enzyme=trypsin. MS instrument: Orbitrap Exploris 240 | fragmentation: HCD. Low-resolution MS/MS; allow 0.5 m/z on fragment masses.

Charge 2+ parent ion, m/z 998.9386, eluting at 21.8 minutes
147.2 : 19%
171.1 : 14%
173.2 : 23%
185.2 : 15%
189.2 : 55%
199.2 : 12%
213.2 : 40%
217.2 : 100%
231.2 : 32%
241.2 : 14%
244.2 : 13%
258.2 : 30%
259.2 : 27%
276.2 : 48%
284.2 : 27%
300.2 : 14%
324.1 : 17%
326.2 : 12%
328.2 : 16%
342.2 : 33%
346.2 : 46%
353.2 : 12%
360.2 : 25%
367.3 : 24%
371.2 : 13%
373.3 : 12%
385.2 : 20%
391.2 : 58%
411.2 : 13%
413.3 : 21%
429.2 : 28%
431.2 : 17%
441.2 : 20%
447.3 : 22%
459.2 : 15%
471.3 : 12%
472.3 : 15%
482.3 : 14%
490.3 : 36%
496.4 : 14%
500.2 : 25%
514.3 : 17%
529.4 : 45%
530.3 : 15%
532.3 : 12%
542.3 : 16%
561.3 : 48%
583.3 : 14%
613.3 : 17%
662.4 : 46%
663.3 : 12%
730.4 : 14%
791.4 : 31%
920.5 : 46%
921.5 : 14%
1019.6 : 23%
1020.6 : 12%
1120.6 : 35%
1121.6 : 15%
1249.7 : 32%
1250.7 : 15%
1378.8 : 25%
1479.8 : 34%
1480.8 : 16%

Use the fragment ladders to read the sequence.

A precursor at m/z 998.9386 with charge 2+ means a neutral mass of 1995.863 Da.

With water plus a proton (19.018) as the starting point, the y ladder from the C-terminus reads:
y1 147.2: +128.2 = K/Q
y2 276.2: +129.0 = E
y3 391.2: +115.0 = D
y4 490.3: +99.1 = V
y5 561.3: +71.0 = A
y6 662.4: +101.1 = T
y7 791.4: +129.0 = E
y8 920.5: +129.1 = E
y9 1019.6: +99.1 = V
y10 1120.6: +101.0 = T
y11 1249.7: +129.1 = E
y12 1378.8: +129.1 = E
y13 1479.8: +101.0 = T
What is left from the last y ion to MH+: 517.1 = residues not identified by this step

For the b series, read from the N-terminus and start from a proton (1.007):
b2 217.2: +216.2 = possibly C + L/I, or D + T, or E + S (order not shown)
b3 346.2: +129.0 = E
b4 447.3: +101.1 = T

From b 447.3, y 1479.8 and the neutral mass: 70.8 = A

Together the steps give [216.2 Da]ETATEETVEETAVDE(K/Q), with each open stretch written as its mass.

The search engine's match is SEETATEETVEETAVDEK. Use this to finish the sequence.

216.2 Da is SE, whose residues add up to 216.075.
Calculated mass 1995.864 Da; observed 1995.863 Da.

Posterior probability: 99%
Ions assigned: 147.2 -> y(1), 189.2 -> a(2), 199.2 -> b(2)-H2O, 217.2 -> b(2), 258.2 -> y(2)-H2O, 276.2 -> y(2), 328.2 -> b(3)-H2O, 346.2 -> b(3), 373.3 -> y(3)-H2O, 391.2 -> y(3), 429.2 -> b(4)-H2O, 447.3 -> b(4), 472.3 -> y(4)-H2O, 490.3 -> y(4), 500.2 -> b(5)-H2O, 561.3 -> y(5), 662.4 -> y(6), 663.3 -> y(6) M+1, 730.4 -> b(7)-H2O, 791.4 -> y(7), 920.5 -> y(8), 921.5 -> y(8) M+1, 1019.6 -> y(9), 1020.6 -> y(9) M+1, 1120.6 -> y(10), 1121.6 -> y(10) M+1, 1249.7 -> y(11), 1250.7 -> y(11) M+1, 1378.8 -> y(12), 1479.8 -> y(13), 1480.8 -> y(13) M+1